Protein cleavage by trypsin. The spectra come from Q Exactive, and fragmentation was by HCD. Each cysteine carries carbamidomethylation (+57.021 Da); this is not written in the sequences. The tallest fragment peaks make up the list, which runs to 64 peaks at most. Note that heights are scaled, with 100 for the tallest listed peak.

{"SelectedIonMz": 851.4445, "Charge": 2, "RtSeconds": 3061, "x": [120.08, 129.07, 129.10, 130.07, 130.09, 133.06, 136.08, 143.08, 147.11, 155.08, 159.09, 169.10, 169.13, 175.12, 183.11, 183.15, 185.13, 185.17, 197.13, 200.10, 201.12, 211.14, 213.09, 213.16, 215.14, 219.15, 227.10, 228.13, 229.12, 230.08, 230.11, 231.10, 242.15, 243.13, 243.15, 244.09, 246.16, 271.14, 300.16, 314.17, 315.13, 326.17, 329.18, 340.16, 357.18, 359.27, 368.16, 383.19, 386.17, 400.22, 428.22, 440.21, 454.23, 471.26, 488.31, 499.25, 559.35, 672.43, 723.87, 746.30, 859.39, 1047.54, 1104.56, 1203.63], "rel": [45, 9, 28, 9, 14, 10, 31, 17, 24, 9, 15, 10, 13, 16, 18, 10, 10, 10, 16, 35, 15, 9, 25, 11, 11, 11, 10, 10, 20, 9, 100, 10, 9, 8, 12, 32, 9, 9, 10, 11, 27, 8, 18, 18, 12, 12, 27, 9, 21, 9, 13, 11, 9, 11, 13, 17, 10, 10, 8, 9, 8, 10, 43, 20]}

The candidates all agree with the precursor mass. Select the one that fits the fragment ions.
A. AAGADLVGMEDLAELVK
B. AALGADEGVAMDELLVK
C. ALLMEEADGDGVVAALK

Choice A (AAGADLVGMEDLAELVK). The b and y ion matches total 13 for A, 6 for B and 2 for C.

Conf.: 99%
Explained peaks: y10 at 1104.56 | b3 at 200.10 | internal GAD at 244.09 | y1-H2O at 129.10 | b5-H2O at 368.16 | internal AGAD at 315.13 | y1 at 147.11 | b5 at 386.17 | y11 at 1203.63 | b6 at 499.25 | b2 at 143.08 | y1-NH3 at 130.09 | y4 at 488.31 | internal GADL at 357.18 | y3 at 359.27 | a4 at 243.15 | internal LAE at 314.17 | a6 at 471.26 | internal ADL at 300.16 | y5 at 559.35 | y9 at 1047.54 | y6 at 672.43 | b4 at 271.14